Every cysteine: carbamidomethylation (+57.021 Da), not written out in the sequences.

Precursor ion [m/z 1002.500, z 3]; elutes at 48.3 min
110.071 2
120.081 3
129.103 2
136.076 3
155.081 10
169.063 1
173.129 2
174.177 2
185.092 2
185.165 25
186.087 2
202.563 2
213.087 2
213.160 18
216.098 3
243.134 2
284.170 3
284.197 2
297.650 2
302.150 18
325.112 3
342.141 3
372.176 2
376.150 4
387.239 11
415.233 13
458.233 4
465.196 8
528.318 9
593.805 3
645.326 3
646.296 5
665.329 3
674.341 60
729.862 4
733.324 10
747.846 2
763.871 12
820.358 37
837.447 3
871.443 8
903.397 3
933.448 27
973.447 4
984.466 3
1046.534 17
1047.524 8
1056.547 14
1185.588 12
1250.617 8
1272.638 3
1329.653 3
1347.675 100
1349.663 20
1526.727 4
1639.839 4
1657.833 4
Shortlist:
* VIAEDGTKEIESQGSIPGFLISSGMSSHK via the M+1 peak (confidence 85%)
* something unlisted (confidence 15%)
Share of listed intensity explained: 81% | Backbone bonds with an ion: 14 of 28 | Protein match: Transcription initiation factor TFIID subunit 7-like (TAF7L, Q5H9L4) | Stretches of unproven order: V1-I2, E4-I10, Q13-I16, G18-F19, G24-M25, H28-K29
Peaks accounted for:
284.170  y2
458.233  y4
646.296  y6
733.324  y7
820.358  y8
933.448  y9
1046.534  y10
1250.617  y12
1347.675  y13
674.341  y13++
213.160  b2
284.197  b3
1056.547  b10
1185.588  b11
1272.638  b12
1657.833  b16
129.103  y1-H2O
1329.653  y13-H2O
665.329  y13-H2O++
1526.727  b15-H2O
763.871  b15-H2O++
1639.839  b16-H2O
185.165  a2
155.081  internal PG
186.087  internal QG
216.098  internal SQ
243.134  internal EI
302.150  internal PGF
372.176  internal EIE
415.233  internal IPGF
528.318  internal PGFLI
110.071  H immonium
120.081  F immonium

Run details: Organism of origin: Homo sapiens. The experiment used HCD for fragmentation.